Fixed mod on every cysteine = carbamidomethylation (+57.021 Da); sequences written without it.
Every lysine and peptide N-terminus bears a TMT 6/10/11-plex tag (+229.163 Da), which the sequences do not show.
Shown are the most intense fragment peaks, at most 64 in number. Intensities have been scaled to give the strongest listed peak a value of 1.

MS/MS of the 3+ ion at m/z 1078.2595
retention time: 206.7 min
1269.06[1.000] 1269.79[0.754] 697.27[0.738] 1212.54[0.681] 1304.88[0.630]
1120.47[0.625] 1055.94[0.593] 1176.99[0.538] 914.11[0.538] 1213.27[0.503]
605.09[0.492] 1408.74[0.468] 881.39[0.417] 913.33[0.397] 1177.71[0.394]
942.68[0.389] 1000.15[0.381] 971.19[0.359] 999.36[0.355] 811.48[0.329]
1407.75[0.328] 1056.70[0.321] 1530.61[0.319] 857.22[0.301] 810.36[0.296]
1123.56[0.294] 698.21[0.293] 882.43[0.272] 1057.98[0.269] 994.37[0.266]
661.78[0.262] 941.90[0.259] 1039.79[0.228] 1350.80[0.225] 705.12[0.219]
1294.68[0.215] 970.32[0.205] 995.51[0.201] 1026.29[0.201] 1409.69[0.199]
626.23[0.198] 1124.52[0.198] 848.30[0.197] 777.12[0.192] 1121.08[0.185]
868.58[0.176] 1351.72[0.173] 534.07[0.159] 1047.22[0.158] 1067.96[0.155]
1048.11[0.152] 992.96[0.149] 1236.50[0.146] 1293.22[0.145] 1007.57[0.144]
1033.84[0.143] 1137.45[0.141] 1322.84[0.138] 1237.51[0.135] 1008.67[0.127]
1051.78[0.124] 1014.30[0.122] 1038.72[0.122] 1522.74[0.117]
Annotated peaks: y_4+ = 626.23, y_5+ = 697.27, y_6+ = 810.36, y_7+ = 881.39, y_8+ = 994.37, y_9+ = 1123.56, y_10+ = 1236.50, y_12+ = 1350.80, y_13+ = 1407.75, b_4+ = 868.58, b_6++ = 534.07, b_8++ = 605.09, b_10+ = 1408.74, b_10++ = 705.12, b_12++ = 777.12, b_13++ = 857.22, b_15++ = 941.90, b_17++ = 999.36, b_18++ = 1055.94, b_19++ = 1120.47, b_20++ = 1176.99, b_21++ = 1212.54, b_22++ = 1269.06, a_6+ = 1038.72, y_17++ or b_14++ = 913.33, y_5+ M+1 = 698.21, y_7+ M+1 = 882.43, y_8+ M+1 = 995.51, y_9+ M+1 = 1124.52, y_10+ M+1 = 1237.51, y_12+ M+1 = 1351.72, b_10+ M+1 = 1409.69
Assignment: SPKPVVAAISGSCLGGGLELAIACQYR
Probability correct: 99%
Chemical formula: C136[13C]8H240N36[15N]2O41S2
Calculated monoisotopic mass: 3231.7514 Da
Intensity explained: 56%
Backbone bonds with an ion: 15 of 26
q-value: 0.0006
Order taken from the database: S1-P4, I9-S10, G11-S12, C24-R27

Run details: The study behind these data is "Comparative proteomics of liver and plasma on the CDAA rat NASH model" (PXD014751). The specimen is from Rattus norvegicus. Recorded for this sample: strain: Han Wistar (RjHan:WI); time: 12 weeks on diet; diet: CDAA and CSAA animals mixed in one TMT plex. Protein cleavage by trypsin. Tandem mass spectra were obtained on Orbitrap Fusion Lumos by means of CID fragmentation. Fragment m/z values are accurate only to about 0.5.